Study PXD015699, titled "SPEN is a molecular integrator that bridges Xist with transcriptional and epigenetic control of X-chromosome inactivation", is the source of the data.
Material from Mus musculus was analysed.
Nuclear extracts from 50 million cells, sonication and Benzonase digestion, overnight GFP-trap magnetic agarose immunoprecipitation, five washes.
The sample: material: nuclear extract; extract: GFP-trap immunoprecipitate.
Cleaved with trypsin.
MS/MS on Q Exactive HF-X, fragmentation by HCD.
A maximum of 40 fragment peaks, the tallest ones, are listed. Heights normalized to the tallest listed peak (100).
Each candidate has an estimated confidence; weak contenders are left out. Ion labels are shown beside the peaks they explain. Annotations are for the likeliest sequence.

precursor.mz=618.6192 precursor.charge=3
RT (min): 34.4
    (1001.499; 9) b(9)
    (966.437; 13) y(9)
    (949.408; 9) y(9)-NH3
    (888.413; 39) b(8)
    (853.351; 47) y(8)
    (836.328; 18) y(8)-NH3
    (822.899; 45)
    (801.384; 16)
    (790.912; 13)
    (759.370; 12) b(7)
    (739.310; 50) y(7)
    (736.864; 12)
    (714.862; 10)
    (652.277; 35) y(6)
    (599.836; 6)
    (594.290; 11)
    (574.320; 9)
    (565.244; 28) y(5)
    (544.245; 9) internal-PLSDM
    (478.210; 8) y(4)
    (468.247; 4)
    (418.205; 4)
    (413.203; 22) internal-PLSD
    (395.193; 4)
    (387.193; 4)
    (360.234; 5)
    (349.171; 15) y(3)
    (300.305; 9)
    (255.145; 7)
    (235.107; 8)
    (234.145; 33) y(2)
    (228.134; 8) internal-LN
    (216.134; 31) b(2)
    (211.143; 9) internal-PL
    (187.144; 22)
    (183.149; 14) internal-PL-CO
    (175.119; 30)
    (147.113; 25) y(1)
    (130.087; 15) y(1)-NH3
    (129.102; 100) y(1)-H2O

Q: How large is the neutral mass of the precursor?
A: Using (m/z − 1.00728) × 3, the mass is 1852.836 Da.

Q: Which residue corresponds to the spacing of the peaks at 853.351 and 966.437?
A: It works out to 113.086, which fits leucine or isoleucine (L/I) (residue mass 113.084).

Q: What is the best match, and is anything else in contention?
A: SKPLSDMELNSSSEDSK
Assignment confidence: 0.99
Close rivals: none in contention